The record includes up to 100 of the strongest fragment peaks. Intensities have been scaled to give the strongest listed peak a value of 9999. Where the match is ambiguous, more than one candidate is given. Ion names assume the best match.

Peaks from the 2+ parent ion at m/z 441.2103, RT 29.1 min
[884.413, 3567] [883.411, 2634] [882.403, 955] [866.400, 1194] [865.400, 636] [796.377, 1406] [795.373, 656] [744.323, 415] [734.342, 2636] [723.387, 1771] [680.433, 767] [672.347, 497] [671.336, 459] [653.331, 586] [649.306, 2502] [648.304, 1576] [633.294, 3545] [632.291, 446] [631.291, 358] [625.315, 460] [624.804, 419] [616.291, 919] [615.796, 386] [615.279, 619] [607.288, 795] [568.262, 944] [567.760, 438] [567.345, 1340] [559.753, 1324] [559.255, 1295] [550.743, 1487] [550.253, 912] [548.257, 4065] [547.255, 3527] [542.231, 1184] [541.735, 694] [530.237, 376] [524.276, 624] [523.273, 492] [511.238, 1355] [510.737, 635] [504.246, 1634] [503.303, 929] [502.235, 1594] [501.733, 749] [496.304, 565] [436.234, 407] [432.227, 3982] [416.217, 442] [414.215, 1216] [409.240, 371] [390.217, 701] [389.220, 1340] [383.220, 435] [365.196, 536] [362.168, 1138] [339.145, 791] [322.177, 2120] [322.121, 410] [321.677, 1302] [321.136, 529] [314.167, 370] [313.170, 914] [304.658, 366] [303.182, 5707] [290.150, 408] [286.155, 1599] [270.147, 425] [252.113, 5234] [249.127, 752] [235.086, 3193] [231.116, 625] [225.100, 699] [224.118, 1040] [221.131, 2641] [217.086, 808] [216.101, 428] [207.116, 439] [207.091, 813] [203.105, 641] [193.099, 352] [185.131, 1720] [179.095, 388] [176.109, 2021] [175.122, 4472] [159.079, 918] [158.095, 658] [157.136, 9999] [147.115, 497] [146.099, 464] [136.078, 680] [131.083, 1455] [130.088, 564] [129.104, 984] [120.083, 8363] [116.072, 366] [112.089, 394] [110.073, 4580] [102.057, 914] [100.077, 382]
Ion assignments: 120.083 = imm. F, 175.122 = y1, 633.294 = y5, 221.131 = a2, 734.342 = y6, 504.246 = y4, 389.220 = y3, 102.057 = imm. E, 249.127 = b2, 158.095 = y1-NH3, 231.116 = b2-H2O, 615.279 = y5-H2O, 290.150 = y2, 112.089 = imm. R-NH3
Interpretation: FTEDVDR 0.95
Monoisotopic mass: 880.3927 Da
Precursor error: +15.2 ppm
Intensity explained: 21%
Bond coverage: 6 of 6
From protein: Quaternary amine transport ATP-binding protein (opuAA, A0A1D2KA31)
Residues: 263-269
Termini: one end was not made by the enzyme
Residues whose order the peaks leave open: none

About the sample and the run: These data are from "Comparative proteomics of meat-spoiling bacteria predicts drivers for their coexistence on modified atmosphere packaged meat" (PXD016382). Experimental condition: material: bacterial cells; medium: meat simulation medium; time: exponential growth phase. Proteolytic enzyme: trypsin. Instrument: Q Exactive HF-X (fragmentation by HCD).